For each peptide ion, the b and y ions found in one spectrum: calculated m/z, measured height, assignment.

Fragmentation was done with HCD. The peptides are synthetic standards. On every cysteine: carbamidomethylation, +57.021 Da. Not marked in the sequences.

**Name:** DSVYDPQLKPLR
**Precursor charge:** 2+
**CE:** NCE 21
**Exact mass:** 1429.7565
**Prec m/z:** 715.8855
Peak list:
- 175.119,7 (y1)
- 203.066,4 (b2)
- 302.135,27 (b3)
- 385.256,36 (y3)
- 426.277,64 (y7^2)
- 465.198,11 (b4)
- 483.790,14 (y8^2)
- 513.351,13 (y4)
- 565.322,36 (y9^2)
- 580.225,36 (b5)
- 614.856,19 (y10^2)
- 658.372,54 (y11^2)
- 805.336,4 (b7)
- 851.546,100 (y7)
- 918.420,14 (b8)
- 966.573,26 (y8)
- 1046.515,4 (b9)
- 1129.636,23 (y9)
- 1256.652,5 (b11)
$$$$

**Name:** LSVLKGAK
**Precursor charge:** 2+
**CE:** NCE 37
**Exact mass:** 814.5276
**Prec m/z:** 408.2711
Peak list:
- 147.113,30 (y1)
- 201.123,30 (b2)
- 218.150,11 (y2)
- 258.679,2 (y5^2)
- 275.171,100 (y3)
- 300.192,13 (b3)
- 308.213,5 (y6^2)
- 351.729,9 (y7^2)
- 403.266,77 (y4)
- 516.350,72 (y5)
- 598.392,2 (b6)
- 615.419,31 (y6)
- 702.451,54 (y7)
$$$$

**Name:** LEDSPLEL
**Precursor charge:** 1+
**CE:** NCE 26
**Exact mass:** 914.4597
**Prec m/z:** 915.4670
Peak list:
- 243.134,10 (b2)
- 261.145,6 (y2)
- 358.161,2 (b3)
- 374.229,2 (y3)
- 445.193,11 (b4)
- 471.281,100 (y4)
- 542.246,24 (b5)
- 558.313,13 (y5)
- 655.330,28 (b6)
- 673.340,4 (y6)
- 784.372,43 (b7)
- 802.383,2 (y7)
$$$$

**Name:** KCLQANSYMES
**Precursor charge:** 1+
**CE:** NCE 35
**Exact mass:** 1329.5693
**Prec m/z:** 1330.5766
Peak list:
- 235.092,3 (y2)
- 289.133,47 (b2)
- 366.133,34 (y3)
- 529.196,32 (y4)
- 530.276,47 (b4)
- 601.313,100 (b5)
- 616.228,4 (y5)
- 715.356,59 (b6)
- 802.388,43 (b7)
- 965.451,54 (b8)
- 1096.491,36 (b9)
- 1225.534,34 (b10)
$$$$

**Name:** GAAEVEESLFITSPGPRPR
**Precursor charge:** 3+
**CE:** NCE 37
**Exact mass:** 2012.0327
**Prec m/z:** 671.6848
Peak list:
- 129.066,31 (b2)
- 175.119,20 (y1)
- 200.103,24 (b3)
- 272.172,13 (y2)
- 329.146,15 (b4)
- 340.204,12 (y6^2)
- 383.720,7 (y7^2)
- 434.243,13 (y8^2)
- 490.785,12 (y9^2)
- 564.320,27 (y10^2)
- 620.862,15 (y11^2)
- 664.378,47 (y12^2)
- 679.400,22 (y6)
- 728.899,50 (y13^2)
- 766.432,12 (y7)
- 793.420,100 (y14^2)
- 842.954,65 (y15^2)
- 867.480,23 (y8)
- 907.476,31 (y16^2)
- 942.994,16 (y17^2)
- 978.513,4 (y18^2)
- 980.564,10 (y9)
- 1127.632,11 (y10)
$$$$

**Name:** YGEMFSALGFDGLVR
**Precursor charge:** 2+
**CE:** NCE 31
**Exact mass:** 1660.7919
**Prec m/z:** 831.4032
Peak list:
- 175.119,11 (y1)
- 221.092,31 (b2)
- 274.187,5 (y2)
- 350.135,87 (b3)
- 387.271,1 (y3)
- 444.293,45 (y4)
- 481.175,18 (b4)
- 559.320,12 (y5)
- 628.244,5 (b5)
- 706.388,16 (y6)
- 715.276,2 (b6)
- 763.410,100 (y7)
- 786.313,4 (b7)
- 876.494,55 (y8)
- 899.397,2 (b8)
- 947.531,42 (y9)
- 1034.563,91 (y10)
- 1181.631,54 (y11)
- 1312.672,16 (y12)
- 1441.714,2 (y13)
- 1498.736,3 (y14)
$$$$

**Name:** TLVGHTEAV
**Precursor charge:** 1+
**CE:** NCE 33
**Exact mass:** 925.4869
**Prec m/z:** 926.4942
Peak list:
- 508.288,92 (b5)
- 556.273,100 (y5)
- 609.336,73 (b6)
- 613.294,61 (y6)
- 738.378,85 (b7)
- 809.415,67 (b8)
$$$$

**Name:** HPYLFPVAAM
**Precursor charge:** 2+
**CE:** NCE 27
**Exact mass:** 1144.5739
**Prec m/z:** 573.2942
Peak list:
- 150.058,91 (y1)
- 221.095,58 (y2)
- 292.133,11 (y3)
- 378.197,68 (b6^2)
- 427.732,46 (b7^2)
- 463.250,42 (b8^2)
- 488.254,24 (y5)
- 658.335,59 (b5)
- 854.456,77 (b7)
- 925.493,100 (b8)
- 996.530,47 (b9)
$$$$

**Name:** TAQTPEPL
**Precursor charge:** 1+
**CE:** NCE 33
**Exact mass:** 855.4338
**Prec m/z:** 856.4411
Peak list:
- 132.102,2 (y1)
- 173.092,3 (b2)
- 229.155,100 (y2)
- 301.151,12 (b3)
- 402.198,15 (b4)
- 455.250,20 (y4)
- 556.298,5 (y5)
- 628.294,4 (b6)
$$$$

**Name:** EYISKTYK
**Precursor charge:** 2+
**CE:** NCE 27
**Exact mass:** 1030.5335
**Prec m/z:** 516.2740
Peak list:
- 147.113,18 (y1)
- 293.113,38 (b2)
- 310.176,11 (y2)
- 313.679,2 (y5^2)
- 370.221,23 (y6^2)
- 406.197,3 (b3)
- 411.224,16 (y3)
- 451.753,23 (y7^2)
- 493.229,1 (b4)
- 539.319,13 (y4)
- 626.351,100 (y5)
- 739.435,87 (y6)
- 885.435,4 (b7)
- 902.498,7 (y7)
$$$$

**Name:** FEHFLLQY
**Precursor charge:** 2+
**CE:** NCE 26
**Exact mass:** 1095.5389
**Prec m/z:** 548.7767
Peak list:
- 182.081,80 (y1)
- 277.118,1 (b2)
- 310.140,18 (y2)
- 337.668,3 (b5^2)
- 394.211,12 (b6^2)
- 414.177,10 (b3)
- 423.224,3 (y3)
- 458.240,22 (b7^2)
- 561.246,18 (b4)
- 674.330,74 (b5)
- 787.414,100 (b6)
- 820.435,2 (y6)
- 915.472,69 (b7)
$$$$

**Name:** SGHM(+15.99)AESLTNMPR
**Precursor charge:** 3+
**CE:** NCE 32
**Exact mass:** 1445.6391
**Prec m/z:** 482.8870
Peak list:
- 175.119,12 (y1)
- 215.081,1 (b4^2)
- 272.172,39 (y2)
- 282.120,15 (b3)
- 309.655,3 (y5^2)
- 315.121,4 (b6^2)
- 358.637,7 (b7^2)
- 403.212,29 (y3)
- 429.155,15 (b4)
- 465.703,3 (b9^2)
- 500.192,12 (b5)
- 517.255,73 (y4)
- 618.303,100 (y5)
- 629.235,17 (b6)
- 716.267,28 (b7)
- 731.387,8 (y6)
- 818.419,13 (y7)
- 829.351,4 (b8)
- 930.399,2 (b9)
- 1044.442,1 (b10)
$$$$

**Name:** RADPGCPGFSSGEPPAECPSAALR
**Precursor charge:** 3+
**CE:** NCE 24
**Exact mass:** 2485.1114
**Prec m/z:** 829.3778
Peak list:
- 343.172,7 (b3)
- 523.230,2 (b10^2)
- 536.266,4 (y10^2)
- 584.793,100 (y11^2)
- 614.362,4 (y6)
- 657.277,14 (b6)
- 659.778,4 (b13^2)
- 708.304,2 (b14^2)
- 774.393,4 (y7)
- 811.352,3 (b8)
- 903.435,2 (y8)
- 915.428,3 (y18^2)
- 958.420,4 (b9)
- 1045.452,2 (b10)
- 1071.525,7 (y10)
- 1132.484,2 (b11)
- 1168.578,18 (y11)
- 1189.505,2 (b12)
- 1318.548,27 (b13)
$$$$

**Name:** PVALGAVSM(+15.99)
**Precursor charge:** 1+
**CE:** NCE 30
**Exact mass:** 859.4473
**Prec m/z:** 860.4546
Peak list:
- 166.053,5 (y1)
- 197.128,14 (b2)
- 253.085,40 (y2)
- 268.166,65 (b3)
- 352.154,12 (y3)
- 381.250,28 (b4)
- 423.191,6 (y4)
- 438.271,23 (b5)
- 480.212,14 (y5)
- 509.308,100 (b6)
- 593.296,15 (y6)
- 608.377,47 (b7)
- 664.333,7 (y7)
- 695.409,14 (b8)
$$$$